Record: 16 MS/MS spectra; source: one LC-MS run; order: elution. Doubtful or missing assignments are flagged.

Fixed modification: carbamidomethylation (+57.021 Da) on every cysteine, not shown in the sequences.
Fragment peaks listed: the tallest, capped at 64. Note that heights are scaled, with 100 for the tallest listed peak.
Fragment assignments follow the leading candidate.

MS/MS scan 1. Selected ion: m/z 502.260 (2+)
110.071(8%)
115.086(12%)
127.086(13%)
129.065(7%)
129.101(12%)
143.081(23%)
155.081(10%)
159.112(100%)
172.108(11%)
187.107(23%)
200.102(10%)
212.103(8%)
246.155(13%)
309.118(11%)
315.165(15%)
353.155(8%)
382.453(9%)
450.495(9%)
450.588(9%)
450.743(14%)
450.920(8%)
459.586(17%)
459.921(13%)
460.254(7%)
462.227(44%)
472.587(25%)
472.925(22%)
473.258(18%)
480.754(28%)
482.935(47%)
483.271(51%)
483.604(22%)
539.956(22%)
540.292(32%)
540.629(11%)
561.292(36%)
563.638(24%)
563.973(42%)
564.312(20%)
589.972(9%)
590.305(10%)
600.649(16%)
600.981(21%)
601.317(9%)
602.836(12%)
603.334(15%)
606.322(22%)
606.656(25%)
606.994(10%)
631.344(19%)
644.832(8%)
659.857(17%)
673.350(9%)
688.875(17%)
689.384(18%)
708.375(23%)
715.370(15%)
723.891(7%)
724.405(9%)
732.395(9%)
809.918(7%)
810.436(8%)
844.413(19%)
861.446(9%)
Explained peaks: y2 at 246.155 | y4 at 462.227 | y5 at 561.292 | y6 at 732.395 | y7 at 861.446 | b2 at 143.081 | b6^2 at 315.165 | y6-NH3 at 715.370 | y7-NH3 at 844.413 | a2 at 115.086
Sequences that fit:
1. AAEK[Carbamyl]VSEAR - probable, 90%
Modifications: carbamylation on K4 | Molecular formula: C40H70N14O16 | Cleavages seen: 6 of 8 | Source protein: V-type proton ATPase subunit G 1 (ATP6V1G1, O75348)

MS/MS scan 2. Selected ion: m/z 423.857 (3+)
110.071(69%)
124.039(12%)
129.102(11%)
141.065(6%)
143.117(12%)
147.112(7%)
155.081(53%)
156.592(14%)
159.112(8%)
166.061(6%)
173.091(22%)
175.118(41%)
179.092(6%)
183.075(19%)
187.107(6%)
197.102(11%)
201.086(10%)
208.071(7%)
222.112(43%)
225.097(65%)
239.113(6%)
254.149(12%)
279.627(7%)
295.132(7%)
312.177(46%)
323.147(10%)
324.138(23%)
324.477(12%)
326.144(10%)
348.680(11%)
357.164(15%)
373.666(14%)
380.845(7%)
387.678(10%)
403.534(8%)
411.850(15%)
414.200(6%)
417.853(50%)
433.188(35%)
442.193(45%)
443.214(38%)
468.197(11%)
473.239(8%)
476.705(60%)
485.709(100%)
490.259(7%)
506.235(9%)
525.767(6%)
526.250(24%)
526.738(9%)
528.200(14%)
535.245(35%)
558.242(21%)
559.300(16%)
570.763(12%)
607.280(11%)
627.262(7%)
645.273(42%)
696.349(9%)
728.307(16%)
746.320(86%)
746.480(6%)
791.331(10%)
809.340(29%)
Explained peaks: y1 at 175.118 | y2 at 312.177 | y2^2 at 156.592 | y3 at 443.214 | y3^2 at 222.112 | y4 at 558.242 | y4^2 at 279.627 | y5 at 645.273 | y6 at 746.320 | y6^2 at 373.666 | y7^2 at 442.193 | y8^2 at 485.709 | y9^2 at 535.245 | y9^3 at 357.164 | y10^2 at 570.763 | y10^3 at 380.845 | b2 at 201.086 | y5-H2O at 627.262 | y6-H2O at 728.307 | y7-H2O^2 at 433.188 | y8-H2O^2 at 476.705 | b2-H2O at 183.075 | b5-H2O at 506.235 | b6-H2O at 607.280 | b8-H2O at 809.340 | a2 at 173.091 | parent-H2O^3 at 417.853 | internal VS-CO at 159.112 | internal VS at 187.107 | internal SH-CO at 197.102 | internal SH at 225.097 | internal HT at 239.113 | internal SHT at 326.144 | imm H at 110.071
Sequences that fit:
1. EAVSHTSDMHR - secure, 99%
Modifications: none | Molecular formula: C50H80N18O19S | Cleavages seen: 10 of 10 | Source protein: Adenylyl cyclase-associated protein 1 (CAP1, Q01518)

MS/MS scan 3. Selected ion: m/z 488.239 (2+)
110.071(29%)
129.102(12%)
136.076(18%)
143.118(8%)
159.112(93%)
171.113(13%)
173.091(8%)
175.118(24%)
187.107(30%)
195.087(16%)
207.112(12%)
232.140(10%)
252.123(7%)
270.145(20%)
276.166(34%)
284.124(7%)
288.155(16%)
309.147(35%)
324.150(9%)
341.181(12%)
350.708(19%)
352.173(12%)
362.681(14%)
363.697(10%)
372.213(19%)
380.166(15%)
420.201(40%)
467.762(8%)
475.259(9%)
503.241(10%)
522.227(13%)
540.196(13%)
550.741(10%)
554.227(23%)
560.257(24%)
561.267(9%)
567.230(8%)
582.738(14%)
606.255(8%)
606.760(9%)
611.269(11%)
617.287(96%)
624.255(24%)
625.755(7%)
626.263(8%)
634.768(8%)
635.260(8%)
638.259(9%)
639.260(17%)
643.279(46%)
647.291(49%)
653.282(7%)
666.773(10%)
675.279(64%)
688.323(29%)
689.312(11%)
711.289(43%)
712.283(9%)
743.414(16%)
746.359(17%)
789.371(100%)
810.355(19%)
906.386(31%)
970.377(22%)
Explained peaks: y1 at 175.118 | y2 at 276.166 | y5 at 617.287 | y5^2 at 309.147 | y6 at 688.323 | y7 at 789.371 | b2 at 187.107 | b3 at 288.155 | b3-H2O at 270.145 | b4-H2O at 341.181 | a2 at 159.112
Sequences that fit:
1. SVTAPEDTR - secure, 99%
Modifications: none | Molecular formula: C39H66N12O17 | Cleavages seen: 5 of 8 | Source protein: Phosphomannomutase 2 (PMM2, O15305)

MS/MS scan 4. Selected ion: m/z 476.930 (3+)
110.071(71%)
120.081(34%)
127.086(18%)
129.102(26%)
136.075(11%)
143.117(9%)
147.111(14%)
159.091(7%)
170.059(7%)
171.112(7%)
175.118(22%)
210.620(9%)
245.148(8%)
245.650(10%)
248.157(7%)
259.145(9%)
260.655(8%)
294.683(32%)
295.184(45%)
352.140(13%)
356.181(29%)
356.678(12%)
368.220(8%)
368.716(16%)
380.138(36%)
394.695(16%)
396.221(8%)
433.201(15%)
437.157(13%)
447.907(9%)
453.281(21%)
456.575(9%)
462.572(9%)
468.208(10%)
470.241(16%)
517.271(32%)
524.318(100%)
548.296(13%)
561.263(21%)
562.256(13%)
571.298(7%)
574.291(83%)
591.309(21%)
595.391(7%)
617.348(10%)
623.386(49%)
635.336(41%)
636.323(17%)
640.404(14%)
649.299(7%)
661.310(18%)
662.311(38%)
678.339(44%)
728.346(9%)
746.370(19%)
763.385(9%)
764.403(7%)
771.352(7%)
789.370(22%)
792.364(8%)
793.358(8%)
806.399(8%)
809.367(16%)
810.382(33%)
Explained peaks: y1 at 147.111 | y2 at 248.157 | y5 at 591.309 | y6 at 678.339 | y7 at 806.399 | b5 at 453.281 | b6 at 524.318 | b7 at 623.386 | y1-H2O at 129.102 | y6-NH3 at 661.310 | y7-NH3 at 789.370 | y7-H2O^2 at 394.695 | a7 at 595.391
Sequences that fit:
1. KGPGLAVQSGDK[Carbamyl]TK - probable, 90%
Modifications: carbamylation on K12 | Molecular formula: C60H105N19O21 | Cleavages seen: 7 of 13 | Source protein: RNA-binding protein 14 (RBM14, Q96PK6)

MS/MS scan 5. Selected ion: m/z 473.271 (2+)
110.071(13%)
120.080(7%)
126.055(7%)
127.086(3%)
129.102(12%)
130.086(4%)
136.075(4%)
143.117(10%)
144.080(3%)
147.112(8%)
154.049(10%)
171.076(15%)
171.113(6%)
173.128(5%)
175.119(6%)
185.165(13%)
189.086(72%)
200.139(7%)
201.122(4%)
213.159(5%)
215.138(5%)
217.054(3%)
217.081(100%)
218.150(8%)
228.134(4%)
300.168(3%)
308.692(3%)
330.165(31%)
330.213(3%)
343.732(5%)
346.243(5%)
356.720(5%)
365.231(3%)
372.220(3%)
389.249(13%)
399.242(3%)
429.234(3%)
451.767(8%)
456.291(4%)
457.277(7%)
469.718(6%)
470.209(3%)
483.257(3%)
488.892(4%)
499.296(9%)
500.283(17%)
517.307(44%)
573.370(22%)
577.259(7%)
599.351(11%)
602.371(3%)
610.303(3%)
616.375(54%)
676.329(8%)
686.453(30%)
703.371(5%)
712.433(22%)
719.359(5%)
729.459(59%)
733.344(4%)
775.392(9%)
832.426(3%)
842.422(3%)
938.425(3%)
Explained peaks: y1 at 147.112 | y2 at 218.150 | y3 at 389.249 | y4 at 517.307 | y5 at 616.375 | y5^2 at 308.692 | y6 at 729.459 | y6^2 at 365.231 | b2 at 217.081 | b3 at 330.165 | b4 at 429.234 | y1-H2O at 129.102 | y1-NH3 at 130.086 | y2-H2O at 200.139 | y2-NH3 at 201.122 | y3-NH3 at 372.220 | y4-H2O at 499.296 | y4-NH3 at 500.283 | y5-NH3 at 599.351 | y6-NH3 at 712.433 | y6-NH3^2 at 356.720 | a2 at 189.086 | internal LV-CO at 185.165 | internal LV at 213.159 | internal VQ at 228.134
Sequences that fit:
1. SELVQK[Carbamyl]AK - probable, 90%
Modifications: carbamylation on K6 | Molecular formula: C40H72N12O14 | Cleavages seen: 6 of 7 | Source protein: 14-3-3 protein beta/alpha (YWHAB, P31946)

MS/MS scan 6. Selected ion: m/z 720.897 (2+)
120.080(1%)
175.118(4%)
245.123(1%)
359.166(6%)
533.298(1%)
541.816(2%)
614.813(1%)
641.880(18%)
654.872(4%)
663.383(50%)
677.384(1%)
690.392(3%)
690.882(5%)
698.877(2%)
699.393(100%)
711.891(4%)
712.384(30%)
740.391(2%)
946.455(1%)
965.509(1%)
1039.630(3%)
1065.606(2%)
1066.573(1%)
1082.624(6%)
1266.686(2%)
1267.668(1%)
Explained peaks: y1 at 175.118 | y9 at 1082.624 | y9^2 at 541.816 | y11^2 at 663.383 | b3 at 359.166 | b8 at 965.509 | y2-NH3 at 245.123 | y9-NH3 at 1065.606 | y9-NH3^2 at 533.298 | y11-NH3^2 at 654.872 | parent-H2O^2 at 711.891 | parent-NH3^2 at 712.384
Sequences that fit:
1. DSRPK[Carbamyl]LPQTLSR - probable, 90%
Modifications: carbamylation on K5 | Molecular formula: C60H105N21O20 | Cleavages seen: 4 of 11 | Source protein: Anterior gradient protein 2 homolog (AGR2, O95994)

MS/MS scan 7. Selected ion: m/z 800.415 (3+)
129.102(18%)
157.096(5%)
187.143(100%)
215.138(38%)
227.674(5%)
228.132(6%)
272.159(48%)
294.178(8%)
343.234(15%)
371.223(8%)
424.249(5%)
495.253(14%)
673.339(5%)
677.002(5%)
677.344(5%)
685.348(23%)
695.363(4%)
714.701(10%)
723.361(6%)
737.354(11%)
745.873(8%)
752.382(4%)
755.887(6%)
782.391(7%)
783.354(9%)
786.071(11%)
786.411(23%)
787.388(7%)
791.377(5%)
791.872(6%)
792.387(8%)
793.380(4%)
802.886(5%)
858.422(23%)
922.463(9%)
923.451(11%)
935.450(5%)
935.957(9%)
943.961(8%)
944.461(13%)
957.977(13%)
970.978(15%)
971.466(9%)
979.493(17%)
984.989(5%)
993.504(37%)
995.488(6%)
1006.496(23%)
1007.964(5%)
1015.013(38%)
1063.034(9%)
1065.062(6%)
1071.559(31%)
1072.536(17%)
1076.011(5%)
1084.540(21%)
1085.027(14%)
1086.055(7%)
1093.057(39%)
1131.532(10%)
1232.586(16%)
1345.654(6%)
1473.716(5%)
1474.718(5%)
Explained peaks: y2 at 294.178 | y4 at 495.253 | y6 at 695.363 | y8 at 923.451 | y10 at 1131.532 | y11 at 1232.586 | y12 at 1345.654 | y12^2 at 673.339 | y13 at 1473.716 | y15^2 at 858.422 | y16^2 at 943.961 | y17^2 at 979.493 | y18^2 at 1015.013 | y20^2 at 1093.057 | b2 at 215.138 | b3 at 272.159 | b4 at 371.223 | y1-H2O at 129.102 | y6-H2O at 677.344 | y7-NH3 at 792.387 | y16-NH3^2 at 935.450 | y17-NH3^2 at 970.978 | y18-NH3^2 at 1006.496 | y20-NH3^2 at 1084.540 | b5-H2O at 424.249 | b15-NH3^2 at 787.388 | b18-NH3^2 at 944.461 | a2 at 187.143 | internal GV at 157.096 | internal GVA at 228.132 | y16-NH3^2 13C at 935.957 | y13 13C at 1474.718
Sequences that fit:
1. TIGVAAK[Carbamyl]NQQITHANNTVSNFK - probable, 90%
Modifications: carbamylation on K7 | Molecular formula: C102H167N33O34 | Cleavages seen: 14 of 21 | Source protein: Heat shock protein 105 kDa (HSPH1, Q92598)

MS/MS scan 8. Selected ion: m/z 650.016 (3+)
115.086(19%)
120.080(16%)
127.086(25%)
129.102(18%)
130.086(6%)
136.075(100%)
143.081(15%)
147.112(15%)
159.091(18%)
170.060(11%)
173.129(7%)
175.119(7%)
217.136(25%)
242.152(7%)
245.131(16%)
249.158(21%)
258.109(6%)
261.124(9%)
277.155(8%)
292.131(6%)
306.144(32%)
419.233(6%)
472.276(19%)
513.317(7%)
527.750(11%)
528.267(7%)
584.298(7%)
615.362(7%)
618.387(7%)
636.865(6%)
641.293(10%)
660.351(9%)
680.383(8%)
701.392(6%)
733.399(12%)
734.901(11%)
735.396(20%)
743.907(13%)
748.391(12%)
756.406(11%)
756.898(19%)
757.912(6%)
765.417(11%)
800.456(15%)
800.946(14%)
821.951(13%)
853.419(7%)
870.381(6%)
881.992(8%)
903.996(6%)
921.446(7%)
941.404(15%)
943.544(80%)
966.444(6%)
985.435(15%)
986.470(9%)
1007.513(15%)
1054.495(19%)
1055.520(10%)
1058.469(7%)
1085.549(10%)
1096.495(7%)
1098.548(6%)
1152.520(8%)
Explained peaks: y1 at 147.112 | y5 at 618.387 | y6 at 733.399 | y8 at 943.544 | y8^2 at 472.276 | y11^2 at 636.865 | y12^2 at 701.392 | y13^2 at 765.417 | y14^2 at 821.951 | b2 at 143.081 | b3 at 306.144 | b4 at 419.233 | y1-H2O at 129.102 | y1-NH3 at 130.086 | y13-H2O^2 at 756.406 | y13-NH3^2 at 756.898 | a2 at 115.086 | internal YL-CO at 249.158 | internal QE at 258.109 | internal YL at 277.155 | imm Y at 136.075
Sequences that fit:
1. AAYLQETGK[Carbamyl]PLDETLKK - favoured, 80%
2. none of these - outside chance, 20%

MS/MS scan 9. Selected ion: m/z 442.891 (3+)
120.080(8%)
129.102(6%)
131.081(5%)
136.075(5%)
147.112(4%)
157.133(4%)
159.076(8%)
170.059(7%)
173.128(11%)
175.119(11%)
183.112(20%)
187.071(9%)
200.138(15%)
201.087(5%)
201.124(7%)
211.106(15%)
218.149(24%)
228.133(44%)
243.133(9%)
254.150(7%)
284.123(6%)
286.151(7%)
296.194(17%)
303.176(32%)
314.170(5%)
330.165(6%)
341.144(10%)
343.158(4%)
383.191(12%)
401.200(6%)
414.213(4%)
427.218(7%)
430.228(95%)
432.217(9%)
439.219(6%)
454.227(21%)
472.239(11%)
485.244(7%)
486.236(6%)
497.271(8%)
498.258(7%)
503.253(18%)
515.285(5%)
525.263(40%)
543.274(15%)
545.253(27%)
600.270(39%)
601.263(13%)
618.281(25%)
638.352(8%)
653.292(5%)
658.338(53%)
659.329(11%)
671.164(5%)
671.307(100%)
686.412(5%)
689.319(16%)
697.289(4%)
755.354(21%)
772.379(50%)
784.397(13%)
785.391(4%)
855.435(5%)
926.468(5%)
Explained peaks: none made
Sequences that fit: no confident match

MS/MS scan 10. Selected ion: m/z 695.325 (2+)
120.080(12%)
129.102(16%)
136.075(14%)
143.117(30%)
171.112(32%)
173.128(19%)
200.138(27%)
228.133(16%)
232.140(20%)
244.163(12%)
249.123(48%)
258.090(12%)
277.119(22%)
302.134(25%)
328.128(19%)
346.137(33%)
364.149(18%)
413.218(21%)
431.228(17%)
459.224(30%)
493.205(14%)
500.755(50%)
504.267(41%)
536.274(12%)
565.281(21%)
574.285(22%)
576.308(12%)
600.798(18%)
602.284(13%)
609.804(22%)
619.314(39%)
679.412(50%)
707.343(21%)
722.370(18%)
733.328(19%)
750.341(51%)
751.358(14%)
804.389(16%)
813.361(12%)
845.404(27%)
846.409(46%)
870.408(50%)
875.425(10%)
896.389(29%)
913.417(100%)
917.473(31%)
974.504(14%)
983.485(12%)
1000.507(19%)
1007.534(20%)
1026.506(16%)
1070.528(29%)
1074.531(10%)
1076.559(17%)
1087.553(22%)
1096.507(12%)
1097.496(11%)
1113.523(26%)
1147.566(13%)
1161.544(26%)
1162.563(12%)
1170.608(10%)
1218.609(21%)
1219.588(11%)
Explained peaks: y2 at 232.140 | y5 at 619.314 | y7 at 913.417 | y8 at 1026.506 | y9 at 1113.523 | b2 at 277.119 | b3 at 364.149 | y5-NH3 at 602.284 | y6-NH3 at 733.328 | y7-NH3 at 896.389 | y9-NH3 at 1096.507 | b3-H2O at 346.137 | b4-H2O at 459.224 | a2 at 249.123 | imm F at 120.080 | imm Y at 136.075
Sequences that fit:
1. EFSIYMTK[Carbamyl]DGR - probable, 90%
Modifications: carbamylation on K8 | Molecular formula: C60H92N16O20S | Cleavages seen: 5 of 10 | Source protein: Aspartate aminotransferase, mitochondrial (GOT2, P00505)

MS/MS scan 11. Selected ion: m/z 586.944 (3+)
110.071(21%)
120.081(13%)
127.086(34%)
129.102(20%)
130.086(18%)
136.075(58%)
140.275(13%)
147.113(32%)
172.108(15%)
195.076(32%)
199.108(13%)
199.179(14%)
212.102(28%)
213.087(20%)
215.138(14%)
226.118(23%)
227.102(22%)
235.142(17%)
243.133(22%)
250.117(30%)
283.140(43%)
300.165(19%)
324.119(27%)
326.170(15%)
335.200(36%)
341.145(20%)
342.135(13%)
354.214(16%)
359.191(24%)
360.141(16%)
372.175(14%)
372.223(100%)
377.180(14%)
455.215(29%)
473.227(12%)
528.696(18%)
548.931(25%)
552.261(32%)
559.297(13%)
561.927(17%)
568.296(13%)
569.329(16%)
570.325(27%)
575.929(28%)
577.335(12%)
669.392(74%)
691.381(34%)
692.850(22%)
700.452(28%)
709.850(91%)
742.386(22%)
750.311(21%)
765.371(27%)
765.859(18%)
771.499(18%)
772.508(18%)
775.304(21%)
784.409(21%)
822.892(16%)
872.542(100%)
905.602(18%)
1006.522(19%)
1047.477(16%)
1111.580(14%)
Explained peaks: y1 at 147.113 | y3 at 372.223 | y6 at 669.392 | y6^2 at 335.200 | y7 at 784.409 | y12^2 at 709.850 | y14^2 at 822.892 | y14^3 at 548.931 | b2 at 212.102 | b3 at 341.145 | b6 at 775.304 | y1-H2O at 129.102 | y1-NH3 at 130.086 | y3-H2O at 354.214 | y13-H2O^2 at 765.371 | y13-NH3^2 at 765.859 | b2-NH3 at 195.076 | b3-NH3 at 324.119 | internal PWE[Cation:Na]TVD at 750.311
Sequences that fit:
1. NPEPWETVDPTVPQK, carrying a sodium ion in place of a proton (+21.982 Da) at an undetermined site - probable, 90%
Source protein: Normal mucosa of esophagus-specific gene 1 protein (NMES1, Q9C002)

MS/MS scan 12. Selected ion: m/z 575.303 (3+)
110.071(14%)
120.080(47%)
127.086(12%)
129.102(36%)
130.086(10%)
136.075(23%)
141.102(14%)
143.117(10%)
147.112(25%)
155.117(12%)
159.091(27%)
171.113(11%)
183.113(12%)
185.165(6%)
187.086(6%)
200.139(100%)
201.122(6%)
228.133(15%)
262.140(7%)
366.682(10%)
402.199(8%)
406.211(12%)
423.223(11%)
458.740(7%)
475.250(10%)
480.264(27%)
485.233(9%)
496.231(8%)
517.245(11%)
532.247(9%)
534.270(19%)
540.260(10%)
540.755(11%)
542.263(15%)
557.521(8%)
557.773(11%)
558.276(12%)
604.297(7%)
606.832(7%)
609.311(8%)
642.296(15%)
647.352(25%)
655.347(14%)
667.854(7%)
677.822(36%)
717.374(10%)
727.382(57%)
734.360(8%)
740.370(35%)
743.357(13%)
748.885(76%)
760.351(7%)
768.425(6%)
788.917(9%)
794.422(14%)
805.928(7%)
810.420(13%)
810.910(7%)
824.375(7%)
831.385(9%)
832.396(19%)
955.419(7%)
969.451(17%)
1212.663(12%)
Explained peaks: y1 at 147.112 | y3 at 406.211 | y4 at 534.270 | y5 at 647.352 | y6 at 794.422 | y11^2 at 748.885 | b2 at 228.133 | y1-H2O at 129.102 | y1-NH3 at 130.086 | y4-NH3 at 517.245 | y11-NH3^2 at 740.370 | a2 at 200.139 | internal YRPD at 532.247 | imm F at 120.080 | imm Y at 136.075
Sequences that fit:
1. NIYRPDK[Carbamyl]FLQCVK - probable, 85%
2. none of these - outside chance, 15%
Modifications: carbamylation on K7 | Molecular formula: C77H122N22O21S | Cleavages seen: 6 of 12 | Source protein: ADP-ribosyl cyclase/cyclic ADP-ribose hydrolase 1 (CD38, P28907)

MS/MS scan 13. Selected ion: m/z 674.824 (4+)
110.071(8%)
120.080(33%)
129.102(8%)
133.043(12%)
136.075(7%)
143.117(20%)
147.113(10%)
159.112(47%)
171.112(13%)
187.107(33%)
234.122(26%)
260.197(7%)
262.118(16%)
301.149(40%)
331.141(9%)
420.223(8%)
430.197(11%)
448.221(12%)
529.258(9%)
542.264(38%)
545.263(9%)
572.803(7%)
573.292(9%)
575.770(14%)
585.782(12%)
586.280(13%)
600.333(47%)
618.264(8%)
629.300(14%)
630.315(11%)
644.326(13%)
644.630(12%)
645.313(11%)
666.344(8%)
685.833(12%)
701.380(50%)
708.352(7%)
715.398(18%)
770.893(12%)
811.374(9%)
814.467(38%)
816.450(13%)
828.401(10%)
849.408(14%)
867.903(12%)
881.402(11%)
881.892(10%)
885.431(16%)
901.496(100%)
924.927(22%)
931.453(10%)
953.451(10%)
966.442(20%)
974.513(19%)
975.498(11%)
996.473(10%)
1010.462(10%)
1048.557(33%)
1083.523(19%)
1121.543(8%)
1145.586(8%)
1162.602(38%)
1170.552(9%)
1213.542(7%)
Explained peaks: y1 at 147.113 | y5 at 618.264 | y7 at 828.401 | y8 at 885.431 | y10 at 1083.523 | y10^2 at 542.264 | y11 at 1170.552 | y11^2 at 585.782 | y12^2 at 629.300 | y13^2 at 685.833 | y15^2 at 770.893 | b3 at 420.223 | b6 at 849.408 | b7 at 996.473 | b9 at 1213.542 | y1-H2O at 129.102 | y7-NH3 at 811.374 | internal CGL at 331.141 | imm H at 110.071 | imm F at 120.080 | imm C(cam) at 133.043 | imm Y at 136.075 | y11^2 13C at 586.280
Sequences that fit:
1. KYQK[Carbamyl]EEFCGLLSSPTGPLSSCHK - uncertain, 55%
2. K[Carbamyl]YQKEEFCGLLSSPTGPLSSCHK - outside chance, 30%
3. none of these - outside chance, 15%
Source protein: IgGFc-binding protein (FCGBP, Q9Y6R7)

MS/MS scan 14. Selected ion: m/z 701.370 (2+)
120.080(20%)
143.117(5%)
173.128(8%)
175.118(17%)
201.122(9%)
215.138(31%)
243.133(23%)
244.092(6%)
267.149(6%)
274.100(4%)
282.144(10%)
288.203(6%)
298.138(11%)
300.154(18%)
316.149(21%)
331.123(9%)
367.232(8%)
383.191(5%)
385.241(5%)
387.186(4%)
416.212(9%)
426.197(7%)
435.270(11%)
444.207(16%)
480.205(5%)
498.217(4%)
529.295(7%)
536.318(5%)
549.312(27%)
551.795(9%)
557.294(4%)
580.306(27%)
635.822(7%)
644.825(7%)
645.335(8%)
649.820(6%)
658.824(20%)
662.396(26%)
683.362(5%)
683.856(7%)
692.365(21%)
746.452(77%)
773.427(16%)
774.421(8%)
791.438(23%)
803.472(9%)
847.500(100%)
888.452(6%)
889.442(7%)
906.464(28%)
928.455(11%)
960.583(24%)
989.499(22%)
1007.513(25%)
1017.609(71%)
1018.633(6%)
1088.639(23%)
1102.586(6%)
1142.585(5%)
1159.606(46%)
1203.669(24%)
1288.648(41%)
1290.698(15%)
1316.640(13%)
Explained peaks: y1 at 175.118 | y2 at 288.203 | y3 at 435.270 | y4 at 549.312 | y5 at 662.396 | y6 at 791.438 | y7 at 906.464 | y8 at 989.499 | y9 at 1102.586 | y9^2 at 551.795 | y10 at 1159.606 | y10^2 at 580.306 | y11 at 1288.648 | y11^2 at 644.825 | b2 at 243.133 | b3 at 300.154 | y6-H2O at 773.427 | y7-H2O at 888.452 | y7-NH3 at 889.442 | y10-NH3 at 1142.585 | y11-H2O^2 at 635.822 | b3-H2O at 282.144 | a2 at 215.138 | parent-H2O^2 at 692.365 | internal EGLT[Dehydrated] at 383.191 | imm F at 120.080
Sequences that fit:
1. LEGLT[Dehydrated]DEINFLR - favoured, 80%
2. none of these - outside chance, 20%

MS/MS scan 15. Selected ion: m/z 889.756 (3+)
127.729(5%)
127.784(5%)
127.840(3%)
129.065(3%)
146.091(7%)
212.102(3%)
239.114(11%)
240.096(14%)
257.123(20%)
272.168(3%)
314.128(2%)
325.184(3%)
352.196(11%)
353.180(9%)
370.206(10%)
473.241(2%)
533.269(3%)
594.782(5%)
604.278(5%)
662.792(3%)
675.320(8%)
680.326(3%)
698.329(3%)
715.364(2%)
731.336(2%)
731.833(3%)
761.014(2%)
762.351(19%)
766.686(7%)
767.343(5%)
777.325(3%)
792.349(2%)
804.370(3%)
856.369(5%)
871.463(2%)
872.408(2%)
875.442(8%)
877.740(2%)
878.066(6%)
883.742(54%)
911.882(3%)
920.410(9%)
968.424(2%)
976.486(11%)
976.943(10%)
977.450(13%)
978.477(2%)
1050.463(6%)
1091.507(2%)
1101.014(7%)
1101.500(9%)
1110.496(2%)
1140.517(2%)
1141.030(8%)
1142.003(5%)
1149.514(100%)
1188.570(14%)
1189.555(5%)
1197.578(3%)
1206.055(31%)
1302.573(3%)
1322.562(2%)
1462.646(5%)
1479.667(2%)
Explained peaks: none made
Sequences that fit: unassigned

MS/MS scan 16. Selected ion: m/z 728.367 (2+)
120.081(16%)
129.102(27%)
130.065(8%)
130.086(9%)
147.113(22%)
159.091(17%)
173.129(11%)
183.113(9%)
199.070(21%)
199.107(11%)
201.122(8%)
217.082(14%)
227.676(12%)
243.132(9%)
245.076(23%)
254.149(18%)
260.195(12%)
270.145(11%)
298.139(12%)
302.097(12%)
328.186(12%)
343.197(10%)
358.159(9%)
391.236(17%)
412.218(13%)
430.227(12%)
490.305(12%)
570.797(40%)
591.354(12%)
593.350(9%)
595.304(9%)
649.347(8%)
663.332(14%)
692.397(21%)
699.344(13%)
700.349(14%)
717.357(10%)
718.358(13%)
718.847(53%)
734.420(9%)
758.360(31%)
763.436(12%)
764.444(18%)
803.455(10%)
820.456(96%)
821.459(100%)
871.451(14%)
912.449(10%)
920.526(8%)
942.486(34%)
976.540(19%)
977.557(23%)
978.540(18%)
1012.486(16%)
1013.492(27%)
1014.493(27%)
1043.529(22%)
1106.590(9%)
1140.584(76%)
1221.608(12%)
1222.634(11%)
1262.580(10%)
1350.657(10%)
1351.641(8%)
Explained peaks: y4 at 595.304 | y5 at 758.360 | y6 at 871.451 | y7 at 942.486 | y8 at 1043.529 | y9 at 1140.584 | y9^2 at 570.797 | b2 at 217.082 | y10-NH3 at 1222.634 | b2-H2O at 199.070 | b3-H2O at 298.139 | internal PTA at 270.145 | imm F at 120.081
Sequences that fit:
1. ESVPTAIYCFLR - secure, 99%
Modifications: only the fixed ones | Molecular formula: C66H102N16O19S | Cleavages seen: 7 of 11 | Source protein: ADP-ribosylhydrolase ARH3 (ADPRS, Q9NX46)

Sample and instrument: Origin (species): Homo sapiens. Conditions of this sample: material: colon biopsy tissue; clinical group: severe ulcerative colitis; treatment: none (no infliximab history). The proteins were cleaved with trypsin. The peptide ions were fragmented by HCD; the mass spectrometer was Orbitrap Exploris 480.